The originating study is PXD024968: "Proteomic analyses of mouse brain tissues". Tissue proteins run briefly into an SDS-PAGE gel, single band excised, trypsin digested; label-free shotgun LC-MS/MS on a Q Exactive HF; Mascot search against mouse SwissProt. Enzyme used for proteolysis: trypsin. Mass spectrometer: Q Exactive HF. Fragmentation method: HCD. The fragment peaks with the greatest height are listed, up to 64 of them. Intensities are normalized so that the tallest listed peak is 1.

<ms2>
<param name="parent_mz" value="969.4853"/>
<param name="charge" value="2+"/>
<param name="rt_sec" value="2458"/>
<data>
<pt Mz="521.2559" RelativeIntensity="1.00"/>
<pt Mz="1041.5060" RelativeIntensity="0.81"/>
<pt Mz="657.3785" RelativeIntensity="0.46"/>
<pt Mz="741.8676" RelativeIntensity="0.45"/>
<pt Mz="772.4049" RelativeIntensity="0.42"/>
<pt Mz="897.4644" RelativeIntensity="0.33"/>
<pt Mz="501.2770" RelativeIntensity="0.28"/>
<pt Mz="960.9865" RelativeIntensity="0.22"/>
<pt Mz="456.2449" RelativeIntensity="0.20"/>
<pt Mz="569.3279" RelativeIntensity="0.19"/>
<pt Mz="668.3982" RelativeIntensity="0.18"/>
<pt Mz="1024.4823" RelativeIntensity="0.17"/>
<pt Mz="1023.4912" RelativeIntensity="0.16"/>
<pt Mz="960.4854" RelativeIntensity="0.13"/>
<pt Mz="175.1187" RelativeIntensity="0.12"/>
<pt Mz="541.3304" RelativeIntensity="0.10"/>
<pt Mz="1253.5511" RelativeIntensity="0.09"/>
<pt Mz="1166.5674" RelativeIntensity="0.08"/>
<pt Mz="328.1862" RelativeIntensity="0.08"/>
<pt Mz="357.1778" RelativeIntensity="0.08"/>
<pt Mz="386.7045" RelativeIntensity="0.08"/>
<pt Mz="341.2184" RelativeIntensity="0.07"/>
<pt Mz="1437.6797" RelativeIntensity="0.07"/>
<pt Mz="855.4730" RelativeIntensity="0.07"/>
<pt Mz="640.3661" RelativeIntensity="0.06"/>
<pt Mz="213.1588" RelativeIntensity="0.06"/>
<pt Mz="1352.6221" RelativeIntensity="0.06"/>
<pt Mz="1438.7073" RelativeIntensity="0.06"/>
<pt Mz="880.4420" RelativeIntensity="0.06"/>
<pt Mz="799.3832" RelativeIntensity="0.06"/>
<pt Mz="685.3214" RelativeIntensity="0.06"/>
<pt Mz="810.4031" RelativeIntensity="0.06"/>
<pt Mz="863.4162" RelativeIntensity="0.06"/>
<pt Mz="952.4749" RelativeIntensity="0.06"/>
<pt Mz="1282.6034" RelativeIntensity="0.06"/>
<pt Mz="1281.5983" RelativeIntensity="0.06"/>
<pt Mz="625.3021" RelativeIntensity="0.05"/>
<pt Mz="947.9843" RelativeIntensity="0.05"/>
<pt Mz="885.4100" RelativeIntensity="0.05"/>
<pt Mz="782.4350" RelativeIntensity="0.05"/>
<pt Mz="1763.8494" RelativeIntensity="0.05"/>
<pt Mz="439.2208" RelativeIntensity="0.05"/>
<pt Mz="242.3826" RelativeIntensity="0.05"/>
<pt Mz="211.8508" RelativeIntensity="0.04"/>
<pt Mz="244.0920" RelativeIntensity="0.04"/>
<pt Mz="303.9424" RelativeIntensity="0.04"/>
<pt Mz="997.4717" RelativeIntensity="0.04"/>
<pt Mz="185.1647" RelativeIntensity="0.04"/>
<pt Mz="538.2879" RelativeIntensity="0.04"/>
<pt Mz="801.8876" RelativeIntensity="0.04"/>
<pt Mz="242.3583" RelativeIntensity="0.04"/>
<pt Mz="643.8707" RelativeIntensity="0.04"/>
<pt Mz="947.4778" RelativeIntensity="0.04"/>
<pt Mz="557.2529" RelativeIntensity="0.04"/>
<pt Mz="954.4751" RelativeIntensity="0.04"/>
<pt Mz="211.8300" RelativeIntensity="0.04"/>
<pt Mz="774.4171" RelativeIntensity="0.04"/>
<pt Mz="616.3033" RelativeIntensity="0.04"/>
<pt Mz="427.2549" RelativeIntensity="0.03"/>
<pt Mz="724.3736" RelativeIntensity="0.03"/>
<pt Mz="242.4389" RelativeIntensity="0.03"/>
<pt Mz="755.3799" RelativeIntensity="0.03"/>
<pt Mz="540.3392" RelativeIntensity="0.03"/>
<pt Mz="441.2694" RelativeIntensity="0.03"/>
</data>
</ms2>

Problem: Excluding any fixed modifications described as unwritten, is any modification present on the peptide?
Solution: No modification to report.

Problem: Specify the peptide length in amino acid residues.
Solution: It has 18 residues.

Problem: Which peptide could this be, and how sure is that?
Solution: VLQDLVNDGPDDRPAGTR
Confidence in the match: 99%

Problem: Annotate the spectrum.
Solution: 175.1187 [y1], 185.1647 [a2], 213.1588 [b2], 244.0920 [int. QD], 328.1862 [int. DLV], 341.2184 [b3], 357.1778 [int. LQD], 439.2208 [b4-NH3], 456.2449 [b4], 501.2770 [y5], 521.2559 [y10++], 541.3304 [a5], 569.3279 [b5], 657.3785 [y6], 668.3982 [b6], 685.3214 [y13++], 741.8676 [y14++], 755.3799 [y7-NH3], 772.4049 [y7], 782.4350 [b7], 799.3832 [y15++], 863.4162 [y16++], 880.4420 [b8-NH3], 897.4644 [b8], 960.4854 [p-H2O++], 960.9865 [p-H2O++ iso1], 1023.4912 [y10-H2O], 1024.4823 [y10-NH3], 1041.5060 [y10], 1166.5674 [b11], 1253.5511 [y12-NH3], 1281.5983 [b12], 1282.6034 [b12 iso1], 1352.6221 [y13-NH3], 1437.6797 [b13], 1763.8494 [b17]